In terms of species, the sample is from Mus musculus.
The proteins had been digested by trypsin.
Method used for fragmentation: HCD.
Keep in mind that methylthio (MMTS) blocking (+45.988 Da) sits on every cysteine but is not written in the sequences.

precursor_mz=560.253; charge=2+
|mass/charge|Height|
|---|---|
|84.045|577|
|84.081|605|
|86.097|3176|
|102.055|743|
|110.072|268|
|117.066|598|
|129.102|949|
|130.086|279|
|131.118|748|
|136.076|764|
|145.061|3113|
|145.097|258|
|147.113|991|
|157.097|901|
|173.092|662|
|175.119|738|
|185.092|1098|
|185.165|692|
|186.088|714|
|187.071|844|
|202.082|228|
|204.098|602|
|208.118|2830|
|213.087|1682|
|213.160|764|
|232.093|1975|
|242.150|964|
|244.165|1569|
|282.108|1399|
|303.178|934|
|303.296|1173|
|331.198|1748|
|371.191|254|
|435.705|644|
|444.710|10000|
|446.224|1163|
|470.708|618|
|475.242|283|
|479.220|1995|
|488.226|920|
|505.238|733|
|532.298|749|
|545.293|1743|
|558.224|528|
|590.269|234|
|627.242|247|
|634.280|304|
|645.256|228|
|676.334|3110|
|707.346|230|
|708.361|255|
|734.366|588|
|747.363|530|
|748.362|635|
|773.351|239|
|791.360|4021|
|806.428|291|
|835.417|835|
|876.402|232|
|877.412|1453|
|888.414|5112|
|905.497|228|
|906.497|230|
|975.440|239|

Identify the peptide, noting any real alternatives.
SGSPDMVDSPK
ID confidence: 99%
Next best: -

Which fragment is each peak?
147.11 -> y1 | 244.17 -> y2 | 331.20 -> y3 | 446.22 -> y4 | 545.29 -> y5 | 676.33 -> y6 | 791.36 -> y7 | 888.41 -> y8 | 444.71 -> y8^2 | 975.44 -> y9 | 488.23 -> y9^2 | 145.06 -> b2 | 232.09 -> b3 | 129.10 -> y1-H2O | 130.09 -> y1-NH3 | 773.35 -> y7-H2O | 435.71 -> y8-H2O^2 | 479.22 -> y9-H2O^2 | 117.07 -> a2 | 204.10 -> a3 | 157.10 -> internal SP-CO | 185.09 -> internal SP | 213.09 -> internal PD | 558.22 -> internal PDMVD | 645.26 -> internal PDMVDS | 84.08 -> imm(K-NH3)

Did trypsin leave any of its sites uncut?
No site was missed.